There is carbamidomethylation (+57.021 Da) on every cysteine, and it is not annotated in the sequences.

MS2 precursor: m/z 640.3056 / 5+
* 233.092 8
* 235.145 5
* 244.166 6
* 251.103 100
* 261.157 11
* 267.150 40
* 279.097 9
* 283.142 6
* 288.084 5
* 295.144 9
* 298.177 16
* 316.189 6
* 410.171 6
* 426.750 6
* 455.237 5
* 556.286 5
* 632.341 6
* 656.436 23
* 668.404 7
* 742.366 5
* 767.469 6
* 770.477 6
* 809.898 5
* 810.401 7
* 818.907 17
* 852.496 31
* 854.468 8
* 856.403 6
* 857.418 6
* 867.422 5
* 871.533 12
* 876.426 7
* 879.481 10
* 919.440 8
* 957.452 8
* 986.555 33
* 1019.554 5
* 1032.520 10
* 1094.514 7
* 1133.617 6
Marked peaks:
261.157 → y3
455.237 → y5
556.286 → y6
742.366 → y7
856.403 → y8
957.452 → y9
1094.514 → y10
818.907 → y15(2+)
279.097 → b2
809.898 → y15-H2O(2+)
810.401 → y15-NH3(2+)
867.422 → y16-NH3(2+)
251.103 → a2
283.142 → internal PGQ
Rank 1: DYFGAHTYELLHNPGQFIHTNWTGHGGK
Assignment confidence: probable
Other candidates: nothing close
Chemical formula: C147H201N41O41 | Theoretical neutral mass: 3196.4904 Da | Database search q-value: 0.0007 | From protein: 6-phosphogluconate dehydrogenase, decarboxylating (733113, Q1HPX8) | Residues: 448-475
Probably mixed in: FFDTNPSVILK/2 at m/z 640.85, with b2 295.144, b3 410.171, y6 656.436, y7 770.477, y9 986.555, y10 1133.617

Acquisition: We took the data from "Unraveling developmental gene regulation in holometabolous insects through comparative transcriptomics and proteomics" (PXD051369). The sample comes from Bombyx mori. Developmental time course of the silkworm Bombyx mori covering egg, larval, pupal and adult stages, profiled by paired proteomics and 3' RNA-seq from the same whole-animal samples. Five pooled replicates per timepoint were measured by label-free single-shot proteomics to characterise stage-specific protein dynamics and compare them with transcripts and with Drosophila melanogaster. Experimental condition: material: whole animal; time: egg, freshly laid (white); stage: egg. Protease for the digest: trypsin. Spectra from Orbitrap Exploris 480, fragmentation method HCD.